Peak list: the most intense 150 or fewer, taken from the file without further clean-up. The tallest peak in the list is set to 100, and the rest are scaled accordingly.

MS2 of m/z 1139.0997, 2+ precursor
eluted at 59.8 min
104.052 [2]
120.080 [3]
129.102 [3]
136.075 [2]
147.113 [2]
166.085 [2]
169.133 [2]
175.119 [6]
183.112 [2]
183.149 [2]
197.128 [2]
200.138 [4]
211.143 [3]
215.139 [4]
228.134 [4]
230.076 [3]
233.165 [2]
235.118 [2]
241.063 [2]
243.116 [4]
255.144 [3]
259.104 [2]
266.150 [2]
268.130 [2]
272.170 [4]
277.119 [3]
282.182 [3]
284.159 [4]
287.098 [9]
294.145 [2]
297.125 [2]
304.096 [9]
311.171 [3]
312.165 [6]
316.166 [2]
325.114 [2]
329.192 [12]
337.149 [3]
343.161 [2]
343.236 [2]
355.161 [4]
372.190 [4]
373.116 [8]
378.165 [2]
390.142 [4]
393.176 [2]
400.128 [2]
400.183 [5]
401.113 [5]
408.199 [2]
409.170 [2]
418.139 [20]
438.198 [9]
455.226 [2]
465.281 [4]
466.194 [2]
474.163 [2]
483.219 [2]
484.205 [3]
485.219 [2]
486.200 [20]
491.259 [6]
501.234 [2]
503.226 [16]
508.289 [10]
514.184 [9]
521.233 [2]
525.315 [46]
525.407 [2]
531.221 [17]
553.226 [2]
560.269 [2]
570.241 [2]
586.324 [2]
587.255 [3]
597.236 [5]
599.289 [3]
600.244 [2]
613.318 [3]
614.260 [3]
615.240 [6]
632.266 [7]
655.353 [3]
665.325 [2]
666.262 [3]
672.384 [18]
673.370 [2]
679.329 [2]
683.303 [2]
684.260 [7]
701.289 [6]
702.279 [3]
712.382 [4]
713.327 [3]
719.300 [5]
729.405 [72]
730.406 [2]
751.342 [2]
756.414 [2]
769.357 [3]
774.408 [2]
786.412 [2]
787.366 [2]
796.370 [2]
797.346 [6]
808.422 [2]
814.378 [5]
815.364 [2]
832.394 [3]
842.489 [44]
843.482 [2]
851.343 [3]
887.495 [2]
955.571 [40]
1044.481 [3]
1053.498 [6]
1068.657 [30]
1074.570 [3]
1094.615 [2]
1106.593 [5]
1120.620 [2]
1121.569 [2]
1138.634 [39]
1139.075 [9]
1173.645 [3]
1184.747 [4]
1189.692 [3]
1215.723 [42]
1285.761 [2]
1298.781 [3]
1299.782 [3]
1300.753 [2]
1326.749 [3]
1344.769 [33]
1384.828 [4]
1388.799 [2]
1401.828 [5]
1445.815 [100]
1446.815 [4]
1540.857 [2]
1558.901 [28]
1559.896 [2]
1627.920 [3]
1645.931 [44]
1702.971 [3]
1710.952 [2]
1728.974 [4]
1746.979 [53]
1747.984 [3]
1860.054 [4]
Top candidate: MGDNITSITEFLLLGFPVGPR (99%)
Chemical formula: C104H165N25O30S
Monoisotopic mass: 2276.1875 Da
Precursor error: -1.2 ppm
Measured neutral mass: 2276.185 Da
Residues whose order the peaks leave open: M1-D3, P17-V18
Identified fragments: y1 +R at 175.119 | y2 +P at 272.170 | y3 +G at 329.192 | y5 +PV at 525.315 | y6 +F at 672.384 | y7 +G at 729.405 | y8 +L at 842.489 | y9 +L at 955.571 | y10 +L at 1068.657 | y11 +F at 1215.723 | y12 +E at 1344.769 | y13 +T at 1445.815 | y14 +I at 1558.901 | y15 +S at 1645.931 | y16 +T at 1746.979 | y17 +I at 1860.054 | b3 +MGD at 304.096 | b4 +N at 418.139 | b5 +I at 531.221 | b6 +T at 632.266 | b7 +S at 719.300 | b8 +I at 832.394 | y2-NH3 at 255.144 | y3-NH3 at 312.165 | y5-NH3 at 508.289 | y6-NH3 at 655.353 | y7-NH3 at 712.382 | y12-H2O at 1326.749 | y15-H2O at 1627.920 | y16-H2O at 1728.974 | b4-H2O at 400.128 | b4-NH3 at 401.113 | b6-H2O at 614.260 | b6-NH3 at 615.240 | b7-H2O at 701.289 | b7-NH3 at 702.279 | b8-H2O at 814.378 | b8-NH3 at 815.364 | a4 at 390.142 | a5 at 503.226 | internal PV-CO at 169.133 | internal PV at 197.128 | internal NI-CO at 200.138 | internal IT at 215.139 | internal NI at 228.134 | internal DN at 230.076 | internal EF at 277.119 | internal GDN at 287.098 | internal DNI at 343.161 | internal TEF at 378.165 | internal GDNI at 400.183 | imm(M) at 104.052 | imm(F) at 120.080 | y7 M+1 at 730.406 | y13 M+1 at 1446.815 | y14 M+1 at 1559.896 | y16 M+1 at 1747.984

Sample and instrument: Conditions of this sample: run type: standard. Precursor fragmentation: HCD. Sample: chemically synthesised peptides.